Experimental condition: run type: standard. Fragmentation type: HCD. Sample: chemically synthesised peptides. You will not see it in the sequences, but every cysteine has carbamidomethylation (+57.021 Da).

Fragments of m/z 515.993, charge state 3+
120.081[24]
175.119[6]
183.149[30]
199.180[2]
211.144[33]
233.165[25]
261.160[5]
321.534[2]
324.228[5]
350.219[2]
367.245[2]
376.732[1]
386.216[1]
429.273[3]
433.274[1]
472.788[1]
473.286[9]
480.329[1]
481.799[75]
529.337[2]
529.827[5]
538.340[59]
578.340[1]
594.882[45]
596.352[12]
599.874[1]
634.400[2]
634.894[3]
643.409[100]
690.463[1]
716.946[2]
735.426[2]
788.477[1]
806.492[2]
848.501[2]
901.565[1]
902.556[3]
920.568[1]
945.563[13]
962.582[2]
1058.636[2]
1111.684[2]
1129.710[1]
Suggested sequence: LFPLLPLRPLGPGR [0.99]
Modified residues: none; Molecular formula: C75H124N20O15; Theoretical neutral mass: 1544.9555 Da; Observed mass: 1544.957 Da
Ion assignments:
120.081,imm. F
175.119,y1
183.149,PL-CO internal
211.144,PL internal
233.165,a2
261.160,b2
324.228,PLL internal
367.245,PLR internal
376.732,y7++
386.216,y4
429.273,y12+++
433.274,y8++
473.286,y9-NH3++
480.329,LPLR internal
481.799,y9++
529.827,y10-NH3++
538.340,y10++
594.882,y11++
596.352,y6
634.400,PLRPLG internal
634.894,y12-NH3++
643.409,y12++
690.463,PLLPLR internal
716.946,y13++
735.426,y7-NH3
945.563,y9-NH3
962.582,y9